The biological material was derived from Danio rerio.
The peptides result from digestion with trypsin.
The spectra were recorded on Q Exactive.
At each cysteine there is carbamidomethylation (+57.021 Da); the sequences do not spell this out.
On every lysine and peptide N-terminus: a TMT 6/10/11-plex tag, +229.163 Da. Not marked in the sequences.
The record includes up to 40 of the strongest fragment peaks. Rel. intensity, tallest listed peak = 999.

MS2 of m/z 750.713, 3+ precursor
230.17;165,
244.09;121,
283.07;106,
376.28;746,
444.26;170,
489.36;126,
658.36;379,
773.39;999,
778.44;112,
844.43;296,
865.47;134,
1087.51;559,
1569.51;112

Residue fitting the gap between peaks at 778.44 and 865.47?
Delta = 87.03; match: serine (S) (residue mass 87.03).

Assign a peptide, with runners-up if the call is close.
VDVDDAQDVAQSCEIK
How sure: very strong, 99%

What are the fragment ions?
* 376.28 = y1+
* 489.36 = y2+
* 778.44 = y4+
* 865.47 = y5+
* 444.26 = b2+
* 658.36 = b4+
* 773.39 = b5+
* 844.43 = b6+
* 1087.51 = b8+
* 244.09 = QD internal
* 230.17 = tag ion

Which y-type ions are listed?
y1, y2, y4 and y5.